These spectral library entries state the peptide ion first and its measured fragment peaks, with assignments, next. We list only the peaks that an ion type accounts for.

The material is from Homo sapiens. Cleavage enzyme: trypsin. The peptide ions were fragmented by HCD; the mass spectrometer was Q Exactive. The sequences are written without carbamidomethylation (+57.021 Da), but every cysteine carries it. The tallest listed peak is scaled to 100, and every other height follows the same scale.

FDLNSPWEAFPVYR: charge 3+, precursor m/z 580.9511
120.081 (100) <immonium F>
136.075 (30) <immonium Y>
159.091 (31) <immonium W>
169.133 (10) <internal-PV-CO>
175.119 (28) <y1>
197.128 (14) <internal-PV>
263.102 (5) <b2>
267.654 (17) <y4++>
284.139 (5) <internal-PW>
321.154 (6) <y2-NH3>
338.181 (6) <y2>
368.195 (5) <y6-NH3++>
413.179 (5) <internal-PWE>
437.251 (5) <y3>
517.277 (5) <y4-NH3>
534.303 (59) <y4>
681.368 (12) <y5>
752.410 (17) <y6>
881.451 (6) <y7>
Reliability: very high

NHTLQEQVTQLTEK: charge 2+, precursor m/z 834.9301
129.102 (66) <y1-H2O>
130.086 (19) <y1-NH3>
147.113 (42) <y1>
201.123 (13) <internal-VT>
212.103 (7) <internal-TQ-H2O>
224.115 (5) <a2>
230.114 (13) <internal-TQ>
235.083 (51) <b2-NH3>
242.150 (7) <internal-LQ>
252.109 (100) <b2>
258.108 (7) <internal-QE>
258.145 (18) <y2-H2O>
276.156 (18) <y2>
335.146 (14) <b3-H2O>
336.129 (20) <b3-NH3>
343.199 (5) <internal-TLQ>
353.155 (27) <b3>
377.203 (23) <y3>
448.230 (5) <b4-H2O>
490.286 (5) <y4>
719.391 (25) <y6>
723.335 (6) <b6>
818.459 (7) <y7>
950.466 (7) <b8>
1075.556 (6) <y9>
1203.628 (5) <y10>
1316.710 (15) <y11>
1399.746 (5) <y12-H2O>
1417.751 (14) <y12>
Reliability: very high

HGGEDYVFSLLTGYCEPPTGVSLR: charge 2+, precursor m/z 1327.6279
195.087 (32) <b2>
353.182 (11) <internal-PPTG>
375.233 (12) <y3>
381.151 (12) <b4>
478.168 (12) <b5-H2O>
496.176 (34) <b5>
531.326 (5) <y5>
631.249 (16) <a6>
641.225 (6) <b6-H2O>
659.242 (28) <b6>
730.313 (19) <a7>
758.307 (35) <b7>
809.447 (14) <y8-NH3>
826.476 (100) <y8>
905.376 (18) <b8>
955.514 (6) <y9>
974.405 (5) <b9-H2O>
992.423 (15) <b9>
1077.498 (6) <a10>
1087.491 (13) <b10-H2O>
1105.492 (15) <b10>
1115.543 (15) <y10>
1218.575 (29) <b11>
1301.620 (11) <b12-H2O>
1318.631 (14) <precursor-H2O++>
1335.634 (31) <y12>
1436.675 (53) <y13>
1539.697 (6) <b14>
1549.773 (43) <y14>
1662.845 (18) <y15>
1749.885 (41) <y16>
1828.800 (11) <b16>
1896.953 (53) <y17>
1996.013 (16) <y18>
2159.068 (17) <y19>
2460.185 (6) <y22>
Reliability: very high

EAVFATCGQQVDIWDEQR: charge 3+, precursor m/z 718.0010
159.092 (100) <immonium W>
173.092 (6) <a2>
175.119 (30) <y1>
201.087 (20) <b2>
300.155 (6) <b3>
303.177 (13) <y2>
432.220 (11) <y3>
547.247 (13) <y4>
594.779 (15) <y9++>
649.804 (12) <y10-H2O++>
650.299 (20) <y10-NH3++>
733.323 (24) <y5>
846.409 (11) <y6>
1060.504 (6) <y8>
1188.555 (18) <y9>
Reliability: very high

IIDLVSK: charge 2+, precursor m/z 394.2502
60.045 (2) <immonium S>
72.081 (19) <immonium V>
84.081 (11) <immonium K-NH3>
86.097 (100) <immonium L/I>
88.040 (1) <immonium D>
129.102 (15) <y1-H2O>
130.086 (5) <y1-NH3>
147.113 (8) <y1>
159.113 (2) <internal-VS-CO>
187.107 (2) <internal-VS>
199.180 (10) <a2>
201.123 (6) <internal-ID-CO>
216.135 (1) <y2-H2O>
227.175 (1) <b2>
229.118 (5) <internal-ID>
234.144 (7) <y2>
328.187 (2) <internal-DLV>
333.213 (2) <y3>
342.203 (2) <b3>
561.325 (3) <y5>
674.405 (2) <y6>
Reliability: very high